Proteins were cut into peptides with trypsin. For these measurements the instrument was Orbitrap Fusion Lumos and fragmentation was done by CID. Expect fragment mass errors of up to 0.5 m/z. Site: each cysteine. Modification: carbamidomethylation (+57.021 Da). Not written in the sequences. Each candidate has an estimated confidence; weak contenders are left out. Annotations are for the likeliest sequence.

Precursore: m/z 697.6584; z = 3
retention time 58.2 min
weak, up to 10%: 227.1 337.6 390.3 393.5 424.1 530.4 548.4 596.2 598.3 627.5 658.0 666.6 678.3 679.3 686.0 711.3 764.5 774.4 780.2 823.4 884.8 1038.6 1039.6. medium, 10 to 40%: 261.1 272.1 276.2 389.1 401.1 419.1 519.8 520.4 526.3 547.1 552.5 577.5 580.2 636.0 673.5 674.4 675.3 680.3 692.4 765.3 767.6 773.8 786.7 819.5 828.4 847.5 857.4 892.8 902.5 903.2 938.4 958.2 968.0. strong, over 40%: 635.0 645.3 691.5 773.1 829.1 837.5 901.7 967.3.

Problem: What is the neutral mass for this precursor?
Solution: The value is 2089.953 Da, the product of (m/z − 1.00728) and 3.

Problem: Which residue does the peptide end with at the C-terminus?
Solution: Arginine (R).

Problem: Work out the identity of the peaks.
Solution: 276.2 is y2 +TR; 389.1 is y3 +I; 526.3 is y4 +H; 673.5 is y5 +F; 786.7 is y6 +I; 1038.6 is y8 +HD; 519.8 is y8^2+; 577.5 is y9^2+ +D; 635.0 is y10^2+ +D; 691.5 is y11^2+ +L; 773.1 is y12^2+ +Y; 967.3 is y15^2+ +MEQ; 645.3 is y15^3+; 419.1 is b4; 547.1 is b5 +Q; 823.4 is b7 +YL; 938.4 is b8 +D; 272.1 is b3-H2O; 401.1 is b4-H2O; 530.4 is b5-NH3; 901.7 is y14^2+ or y7

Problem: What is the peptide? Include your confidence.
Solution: ASMEQYLDDHDIFHITR
Probability correct: 0.99
Next best: none